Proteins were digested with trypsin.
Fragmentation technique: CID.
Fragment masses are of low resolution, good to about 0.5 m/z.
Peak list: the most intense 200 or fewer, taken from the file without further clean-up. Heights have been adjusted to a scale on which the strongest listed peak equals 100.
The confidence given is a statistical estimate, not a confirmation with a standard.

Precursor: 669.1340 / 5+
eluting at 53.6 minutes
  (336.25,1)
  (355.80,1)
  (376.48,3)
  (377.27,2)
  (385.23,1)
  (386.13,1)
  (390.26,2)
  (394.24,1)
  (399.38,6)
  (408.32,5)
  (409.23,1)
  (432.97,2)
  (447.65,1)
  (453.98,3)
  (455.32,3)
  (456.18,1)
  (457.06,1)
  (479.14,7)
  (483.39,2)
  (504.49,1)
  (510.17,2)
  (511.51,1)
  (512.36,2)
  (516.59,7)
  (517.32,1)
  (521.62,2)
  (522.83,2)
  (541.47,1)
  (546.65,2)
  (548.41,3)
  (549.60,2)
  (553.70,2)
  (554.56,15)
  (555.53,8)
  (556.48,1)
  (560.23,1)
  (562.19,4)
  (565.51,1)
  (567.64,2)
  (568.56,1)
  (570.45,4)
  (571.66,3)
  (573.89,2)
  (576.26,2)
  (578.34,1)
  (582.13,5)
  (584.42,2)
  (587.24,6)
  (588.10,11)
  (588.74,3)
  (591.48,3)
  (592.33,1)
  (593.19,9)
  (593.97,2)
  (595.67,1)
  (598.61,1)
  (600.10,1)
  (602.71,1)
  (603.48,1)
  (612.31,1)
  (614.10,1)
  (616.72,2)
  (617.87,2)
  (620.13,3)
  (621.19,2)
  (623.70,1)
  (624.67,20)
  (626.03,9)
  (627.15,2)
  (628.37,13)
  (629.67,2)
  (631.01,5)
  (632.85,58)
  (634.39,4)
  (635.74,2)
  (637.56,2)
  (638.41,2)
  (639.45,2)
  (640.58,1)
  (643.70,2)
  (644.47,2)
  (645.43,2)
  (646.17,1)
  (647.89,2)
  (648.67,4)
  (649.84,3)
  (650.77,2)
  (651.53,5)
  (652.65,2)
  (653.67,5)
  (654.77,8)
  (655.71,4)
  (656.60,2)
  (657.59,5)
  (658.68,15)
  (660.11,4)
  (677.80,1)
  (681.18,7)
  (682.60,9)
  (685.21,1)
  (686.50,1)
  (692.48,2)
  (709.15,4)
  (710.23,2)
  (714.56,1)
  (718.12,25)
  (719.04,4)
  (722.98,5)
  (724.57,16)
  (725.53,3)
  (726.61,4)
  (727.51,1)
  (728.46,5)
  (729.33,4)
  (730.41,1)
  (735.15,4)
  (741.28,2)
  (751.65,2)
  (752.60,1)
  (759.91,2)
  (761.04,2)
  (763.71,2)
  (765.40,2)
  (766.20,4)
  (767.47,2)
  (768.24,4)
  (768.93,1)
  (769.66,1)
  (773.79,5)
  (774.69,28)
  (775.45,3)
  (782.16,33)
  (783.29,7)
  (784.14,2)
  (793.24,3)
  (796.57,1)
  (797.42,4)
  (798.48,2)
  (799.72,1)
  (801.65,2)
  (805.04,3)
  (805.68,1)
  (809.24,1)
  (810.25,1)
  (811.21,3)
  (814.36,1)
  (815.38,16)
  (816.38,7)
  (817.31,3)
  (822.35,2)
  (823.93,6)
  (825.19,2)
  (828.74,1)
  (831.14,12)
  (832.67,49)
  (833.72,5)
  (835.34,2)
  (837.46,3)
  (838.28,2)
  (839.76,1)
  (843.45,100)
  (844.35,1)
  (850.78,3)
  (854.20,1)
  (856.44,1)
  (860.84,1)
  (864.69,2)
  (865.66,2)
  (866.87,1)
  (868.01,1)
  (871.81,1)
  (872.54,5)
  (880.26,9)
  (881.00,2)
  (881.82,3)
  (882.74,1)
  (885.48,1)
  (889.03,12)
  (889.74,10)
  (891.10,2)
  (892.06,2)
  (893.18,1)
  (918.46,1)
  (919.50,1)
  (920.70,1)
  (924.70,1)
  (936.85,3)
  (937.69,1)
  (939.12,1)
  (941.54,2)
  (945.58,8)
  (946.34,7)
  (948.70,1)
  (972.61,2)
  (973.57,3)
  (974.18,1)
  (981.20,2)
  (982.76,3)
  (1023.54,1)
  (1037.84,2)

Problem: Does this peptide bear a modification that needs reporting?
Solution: No, nothing to report.

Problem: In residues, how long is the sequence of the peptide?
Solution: Residue count: 30.

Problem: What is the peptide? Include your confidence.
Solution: THESDTGSPEVQIAILTDSINNLNEHLRTH
Confidence: 99%

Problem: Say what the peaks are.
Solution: y(15)^3 = 593.19, y(10)^2 or y(16)-18^3 = 624.67, y(17)^3 = 654.77, y(12)^2 = 724.57, y(13)^2 = 782.16, b(8) = 815.38, b(8) M+1 = 816.38, b(16)-18^2 = 831.14, y(14)^2 = 832.67, y(22)^3 = 843.45, y(15)^2 = 889.03

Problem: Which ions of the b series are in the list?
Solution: b8.

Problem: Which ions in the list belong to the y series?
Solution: y12, y13, y14, y15, y17 and y22.